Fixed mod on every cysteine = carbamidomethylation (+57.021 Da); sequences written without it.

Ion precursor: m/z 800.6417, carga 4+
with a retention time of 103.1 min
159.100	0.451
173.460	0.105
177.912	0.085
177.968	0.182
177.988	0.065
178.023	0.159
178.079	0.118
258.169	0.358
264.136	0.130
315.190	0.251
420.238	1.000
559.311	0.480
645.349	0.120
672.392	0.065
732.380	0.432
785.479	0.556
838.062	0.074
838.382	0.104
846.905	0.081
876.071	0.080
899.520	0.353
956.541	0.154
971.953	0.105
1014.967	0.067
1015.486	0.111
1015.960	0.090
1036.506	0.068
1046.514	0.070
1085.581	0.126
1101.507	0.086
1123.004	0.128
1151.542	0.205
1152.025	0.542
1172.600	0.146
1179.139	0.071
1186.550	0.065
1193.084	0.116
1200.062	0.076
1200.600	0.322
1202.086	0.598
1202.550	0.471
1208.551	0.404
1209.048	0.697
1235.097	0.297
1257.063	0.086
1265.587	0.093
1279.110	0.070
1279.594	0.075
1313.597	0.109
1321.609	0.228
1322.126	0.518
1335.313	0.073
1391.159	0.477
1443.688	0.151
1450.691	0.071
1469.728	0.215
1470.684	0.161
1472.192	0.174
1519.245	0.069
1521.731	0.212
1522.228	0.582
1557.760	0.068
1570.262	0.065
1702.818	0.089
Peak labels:
m/z 159.100: z1
m/z 258.169: z2
m/z 315.190: z3
m/z 559.311: z5
m/z 672.392: z6
m/z 785.479: z7
m/z 899.520: z8
m/z 956.541: z9
m/z 1085.581: z10
m/z 1235.097: z23++
m/z 1391.159: z26++
m/z 264.136: c2
m/z 420.238: c3
m/z 645.349: c5
m/z 732.380: c6
m/z 1014.967: c18++
m/z 1123.004: c20++
m/z 1208.551: c22++
m/z 1321.609: c24++
m/z 1443.688: c26++
m/z 1472.192: c27++
m/z 1521.731: c28++
m/z 1209.048: c22++ iso1
m/z 1522.228: c28++ iso1
Peptide call: M[+15.9949]VRQPSRESTDGSINSYSSEGNLIFPGVR, firm, 99%
Modified residues: oxidation on M1 | Elemental formula: C134H215N41O48S | Calculated mass: 3198.5364 Da | Matched intensity: 57% | Cleavages seen: 14 of 28 | From protein: Regulating synaptic membrane exocytosis protein 1 (Rims1, Q99NE5) | Residues: 1252-1280 | Organism: Mus musculus | Observed mass: 3198.538 Da | Residues whose order the peaks leave open: M1-V2, Q4-P5, R7-S18, F25-P26

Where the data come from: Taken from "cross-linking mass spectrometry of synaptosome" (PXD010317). Species of origin: Mus musculus. Cross-linking mass spectrometry with the MS-cleavable cross-linker DSSO was used to map protein-protein interactions and complex architecture in synaptosome and microsome fractions from mouse hippocampus and cerebellum. Each preparation was fractionated by strong cation exchange and the later, higher-charged fractions were analysed by LC-MS. Sample conditions: run type: fraction series; strain: C57BL/6; material: hippocampus; extract: synaptosome fraction; treatment: DSSO cross-linking; fraction: SCX fraction 19. Protease used: trypsin. Instrument used: LTQ Orbitrap Elite. Fragmentation used: ETD.